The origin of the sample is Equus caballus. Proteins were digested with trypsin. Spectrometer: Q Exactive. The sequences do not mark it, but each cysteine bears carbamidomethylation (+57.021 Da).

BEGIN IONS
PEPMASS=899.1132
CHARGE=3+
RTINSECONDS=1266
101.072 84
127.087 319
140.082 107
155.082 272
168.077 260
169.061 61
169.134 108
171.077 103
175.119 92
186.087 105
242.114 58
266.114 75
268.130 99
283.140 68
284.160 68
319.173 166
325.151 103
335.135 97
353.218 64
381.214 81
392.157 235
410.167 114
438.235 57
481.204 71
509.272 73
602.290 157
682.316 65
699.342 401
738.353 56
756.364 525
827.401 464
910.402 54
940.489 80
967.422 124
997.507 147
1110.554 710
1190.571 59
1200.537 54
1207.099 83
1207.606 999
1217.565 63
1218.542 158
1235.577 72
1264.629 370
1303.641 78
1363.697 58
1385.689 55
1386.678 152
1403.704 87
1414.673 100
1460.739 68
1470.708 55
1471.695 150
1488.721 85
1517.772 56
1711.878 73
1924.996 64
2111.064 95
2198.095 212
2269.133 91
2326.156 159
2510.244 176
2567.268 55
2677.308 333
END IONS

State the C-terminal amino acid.
R, arginine.

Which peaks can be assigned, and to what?
a1: 101.072
internal GP-CO: 127.087
internal GP: 155.082
b2-H2O: 168.077
b2-NH3: 169.061
internal P[Oxidation]G: 171.077
y1: 175.119
b2: 186.087
internal GPS: 242.114
b3-NH3: 266.114
internal GPP[Oxidation]: 268.130
b3: 283.140
internal P[Oxidation]GL: 284.160
y3: 319.173
internal GPP[Oxidation]G: 325.151
internal PP[Oxidation]GL: 381.214
b5-NH3: 410.167
b6-NH3: 481.204
internal PP[Oxidation]GLAG: 509.272
y6: 602.290
y7-NH3: 682.316
y7: 699.342
y8-H2O: 738.353
y8: 756.364
y9: 827.401
b10-NH3: 910.402
y10: 940.489
b11-NH3: 967.422
y11: 997.507
y12: 1110.554
y13-NH3: 1190.571
y27²⁺: 1207.099
y13: 1207.606
b14-H2O: 1217.565
b14-NH3: 1218.542
b14: 1235.577
y14: 1264.629
y15: 1363.697
b16-NH3: 1414.673
y16: 1460.739
b17-H2O: 1470.708
b17-NH3: 1471.695
b17: 1488.721
y17: 1517.772
y19: 1711.878
y21: 1924.996
y23: 2111.064
y24: 2198.095
y25: 2269.133
y26: 2326.156
y28: 2510.244
y29: 2567.268

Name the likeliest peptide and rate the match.
QGPSGASGERGPPGPVGPP[Oxidation]GLAGPPGESGR
Probability correct: 90%